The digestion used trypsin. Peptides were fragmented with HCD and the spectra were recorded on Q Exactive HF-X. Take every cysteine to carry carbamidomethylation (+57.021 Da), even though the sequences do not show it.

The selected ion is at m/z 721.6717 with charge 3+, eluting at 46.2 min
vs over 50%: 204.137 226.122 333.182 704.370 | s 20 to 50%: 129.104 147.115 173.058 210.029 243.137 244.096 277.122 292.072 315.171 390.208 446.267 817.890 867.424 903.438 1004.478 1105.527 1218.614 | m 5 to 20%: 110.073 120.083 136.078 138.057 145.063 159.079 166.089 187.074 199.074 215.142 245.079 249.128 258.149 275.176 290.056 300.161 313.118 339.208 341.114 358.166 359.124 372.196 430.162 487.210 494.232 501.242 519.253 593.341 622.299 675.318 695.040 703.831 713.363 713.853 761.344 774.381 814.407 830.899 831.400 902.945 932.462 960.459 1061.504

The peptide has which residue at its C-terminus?
That is lysine (K).

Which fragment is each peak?
147.115 is y1 +K, 275.176 is y2 +Q, 622.299 is y10^2, 703.831 is y11^2 +Y, 761.344 is y12^2 +D, 817.890 is y13^2 +I, 867.424 is y14^2 +V, 902.945 is y15^2 +A, 960.459 is y16^2 +D, 173.058 is b2 +N[+0.9840]G, 244.096 is b3 +A, 359.124 is b4 +D, 430.162 is b5 +A, 129.104 is y1-H2O, 258.149 is y2-NH3, 341.114 is b4-H2O, 145.063 is a2, 110.073 is imm. H, 136.078 is imm. Y

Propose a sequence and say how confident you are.
N[+0.9840]GADAVIDYHDNMTEQLQK
Estimated confidence: 0.98
Lower-ranked matches: none in contention

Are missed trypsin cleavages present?
There are none.

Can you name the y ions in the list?
y1, y2, y10, y11, y12, y13, y14, y15 and y16.

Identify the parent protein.
Zinc-type alcohol dehydrogenase-like protein (CNY62_09460, A0A1D2K872, Brochothrix thermosphacta), residues 198 to 216; number of other genes with the same peptide: 1.